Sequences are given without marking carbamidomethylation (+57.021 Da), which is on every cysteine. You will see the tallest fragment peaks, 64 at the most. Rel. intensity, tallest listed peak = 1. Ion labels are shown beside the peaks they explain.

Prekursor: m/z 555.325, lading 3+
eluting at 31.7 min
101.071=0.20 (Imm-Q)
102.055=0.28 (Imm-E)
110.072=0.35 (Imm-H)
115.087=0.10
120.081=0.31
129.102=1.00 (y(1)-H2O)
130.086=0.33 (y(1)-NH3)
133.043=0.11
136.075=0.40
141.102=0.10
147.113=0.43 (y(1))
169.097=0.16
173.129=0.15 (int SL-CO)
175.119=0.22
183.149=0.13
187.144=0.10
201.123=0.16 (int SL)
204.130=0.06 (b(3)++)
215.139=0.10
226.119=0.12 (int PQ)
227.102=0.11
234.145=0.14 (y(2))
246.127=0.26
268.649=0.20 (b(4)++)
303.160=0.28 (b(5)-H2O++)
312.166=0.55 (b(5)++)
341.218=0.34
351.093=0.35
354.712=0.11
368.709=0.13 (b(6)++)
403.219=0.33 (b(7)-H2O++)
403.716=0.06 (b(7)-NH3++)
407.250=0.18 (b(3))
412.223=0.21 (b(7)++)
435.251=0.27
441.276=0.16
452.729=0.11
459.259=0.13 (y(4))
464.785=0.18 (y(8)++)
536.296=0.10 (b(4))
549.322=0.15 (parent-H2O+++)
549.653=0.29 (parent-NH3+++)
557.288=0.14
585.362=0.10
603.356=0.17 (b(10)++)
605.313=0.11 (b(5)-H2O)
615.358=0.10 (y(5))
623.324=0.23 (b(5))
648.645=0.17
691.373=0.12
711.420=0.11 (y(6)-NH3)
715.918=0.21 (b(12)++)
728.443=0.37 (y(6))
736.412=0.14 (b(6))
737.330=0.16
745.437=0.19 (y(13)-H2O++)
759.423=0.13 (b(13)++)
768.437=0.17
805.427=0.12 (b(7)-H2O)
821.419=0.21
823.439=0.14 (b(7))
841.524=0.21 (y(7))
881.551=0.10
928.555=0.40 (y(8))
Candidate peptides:
* RIHESLSLLRPQSK	99%
Modified residues: none; Formula: C72H126N24O21; Share of listed intensity explained: 65%; Taxon: Homo sapiens; Residues the ladder does not order: R1-H3, P11-Q12

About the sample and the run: The sample originates from Homo sapiens. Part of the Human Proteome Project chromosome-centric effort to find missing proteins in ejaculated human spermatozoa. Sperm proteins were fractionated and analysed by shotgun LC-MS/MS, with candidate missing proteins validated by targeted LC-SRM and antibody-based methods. Sample conditions: material: ejaculated spermatozoa. Digestion of the proteins employed trypsin. Fragmented using HCD.